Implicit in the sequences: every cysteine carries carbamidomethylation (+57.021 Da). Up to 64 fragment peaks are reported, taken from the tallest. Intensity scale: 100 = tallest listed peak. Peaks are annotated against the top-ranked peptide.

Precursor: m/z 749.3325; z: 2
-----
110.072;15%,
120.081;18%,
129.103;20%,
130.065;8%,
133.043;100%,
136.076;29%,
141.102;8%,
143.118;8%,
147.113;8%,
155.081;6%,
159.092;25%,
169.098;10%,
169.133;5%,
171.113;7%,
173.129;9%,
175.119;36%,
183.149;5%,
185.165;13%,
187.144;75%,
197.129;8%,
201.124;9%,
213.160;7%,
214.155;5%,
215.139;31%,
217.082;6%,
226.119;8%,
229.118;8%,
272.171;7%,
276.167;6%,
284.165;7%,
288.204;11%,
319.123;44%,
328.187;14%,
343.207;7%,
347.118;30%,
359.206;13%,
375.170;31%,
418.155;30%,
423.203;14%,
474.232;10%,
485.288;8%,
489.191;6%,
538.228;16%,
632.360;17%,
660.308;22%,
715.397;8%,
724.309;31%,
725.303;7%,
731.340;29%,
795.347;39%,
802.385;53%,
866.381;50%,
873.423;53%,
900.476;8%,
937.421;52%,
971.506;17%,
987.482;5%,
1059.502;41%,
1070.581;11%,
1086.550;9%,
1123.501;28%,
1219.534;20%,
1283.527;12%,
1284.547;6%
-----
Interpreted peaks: 133.043 -> C(cam) immonium; 159.092 -> W immonium; 175.119 -> y1; 187.144 -> a2; 197.129 -> b2-H2O; 215.139 -> b2; 276.167 -> y2; 359.206 -> y3-CH4SO; 375.170 -> b3; 418.155 -> int CWA; 423.203 -> y3; 474.232 -> y4-CH4SO; 489.191 -> int CWAA; 538.228 -> y4; 660.308 -> y5-CH4SO; 724.309 -> y5; 795.347 -> y6; 802.385 -> y7-CH4SO; 866.381 -> y7; 873.423 -> y8-CH4SO; 937.421 -> y8; 1059.502 -> y9-CH4SO; 1123.501 -> y9; 1219.534 -> y10-CH4SO; 1283.527 -> y10
Likeliest peptide: TLCWAAAWDM[Oxidation]TR - secure, 99%
Formula: C65H96N18O19S2
Theoretical neutral mass: 1496.6541 Da
Precursor mass error: -2.4 ppm
Further peaks fit a co-eluting peptide: LDVVVANAGICIPR/2 at m/z 748.91, with 229.118 -> b2; 272.171 -> y2; 328.187 -> b3; 715.397 -> y6; 900.476 -> y8; 971.506 -> y9; 1070.581 -> y10

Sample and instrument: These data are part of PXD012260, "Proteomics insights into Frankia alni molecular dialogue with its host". Material from Frankia alni ACN14a was analysed. Sample conditions: strain: ACN14a. Proteolytic enzyme: trypsin. Instrument: Q Exactive.